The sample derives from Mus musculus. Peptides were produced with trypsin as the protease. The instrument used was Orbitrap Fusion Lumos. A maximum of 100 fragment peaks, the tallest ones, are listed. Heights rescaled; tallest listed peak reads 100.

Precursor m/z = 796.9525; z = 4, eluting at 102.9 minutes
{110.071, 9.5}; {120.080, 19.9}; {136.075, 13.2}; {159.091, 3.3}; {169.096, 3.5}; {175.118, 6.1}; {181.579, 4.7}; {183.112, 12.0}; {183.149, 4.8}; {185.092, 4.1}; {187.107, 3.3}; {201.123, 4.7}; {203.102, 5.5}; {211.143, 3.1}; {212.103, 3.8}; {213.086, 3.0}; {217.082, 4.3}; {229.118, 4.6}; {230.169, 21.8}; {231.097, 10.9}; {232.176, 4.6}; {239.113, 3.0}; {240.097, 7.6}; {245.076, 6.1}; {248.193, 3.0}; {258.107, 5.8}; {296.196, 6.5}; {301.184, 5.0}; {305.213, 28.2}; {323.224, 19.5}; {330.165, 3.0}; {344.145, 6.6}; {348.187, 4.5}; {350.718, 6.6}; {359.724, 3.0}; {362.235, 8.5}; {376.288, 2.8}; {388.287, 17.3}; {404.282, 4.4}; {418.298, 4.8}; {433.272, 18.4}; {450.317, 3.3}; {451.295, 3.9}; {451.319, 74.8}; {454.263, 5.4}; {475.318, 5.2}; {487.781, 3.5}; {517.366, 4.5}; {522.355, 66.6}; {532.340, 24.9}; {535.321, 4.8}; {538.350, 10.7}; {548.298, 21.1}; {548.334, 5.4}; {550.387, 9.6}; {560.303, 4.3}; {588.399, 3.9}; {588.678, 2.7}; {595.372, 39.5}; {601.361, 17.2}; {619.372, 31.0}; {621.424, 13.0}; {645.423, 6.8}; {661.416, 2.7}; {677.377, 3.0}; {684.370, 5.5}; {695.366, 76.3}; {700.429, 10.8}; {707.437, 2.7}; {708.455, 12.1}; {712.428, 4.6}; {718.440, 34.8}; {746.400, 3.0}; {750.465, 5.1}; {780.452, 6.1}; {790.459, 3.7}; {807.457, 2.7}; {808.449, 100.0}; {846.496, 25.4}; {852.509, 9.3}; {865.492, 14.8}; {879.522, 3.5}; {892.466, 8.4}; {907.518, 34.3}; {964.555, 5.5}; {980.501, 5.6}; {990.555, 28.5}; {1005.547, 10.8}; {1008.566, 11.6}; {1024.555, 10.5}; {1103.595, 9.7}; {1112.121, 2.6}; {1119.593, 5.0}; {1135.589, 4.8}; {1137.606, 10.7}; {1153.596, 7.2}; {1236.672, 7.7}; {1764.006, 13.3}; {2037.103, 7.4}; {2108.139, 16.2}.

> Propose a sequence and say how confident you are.
1. [+304.2071]-GAVSVQQELDK[+304.2071]ESGALVDEVAK[+304.2071] (prob. 99%)

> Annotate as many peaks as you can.
305.213: intact tag; 344.145: internal-VDE; 362.235: b(1); 433.272: b(2); 451.319: y(1); 522.355: y(2); 532.340: b(3); 601.361: b(4)-H2O; 619.372: b(4); 621.424: y(3); 661.416: internal-LDK[+304.2071]; 677.377: internal-DK[+304.2071]E; 700.429: b(5)-H2O; 718.440: b(5); 750.465: y(4); 790.459: internal-ELDK[+304.2071]; 846.496: b(6); 865.492: y(5); 964.555: y(6); 1103.595: b(8); 1764.006: b(11); 2037.103: b(14); 2108.139: b(15)

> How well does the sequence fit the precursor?
m/z calculated: 796.9525. Resulting error: 0.0 ppm.

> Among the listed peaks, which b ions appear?
b1, b2, b3, b4, b5, b6, b8, b11, b14 and b15.

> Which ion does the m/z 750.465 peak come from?
The identity of the m/z 750.465 peak is y(4): the last 4 residues (EVAK), charge 1+.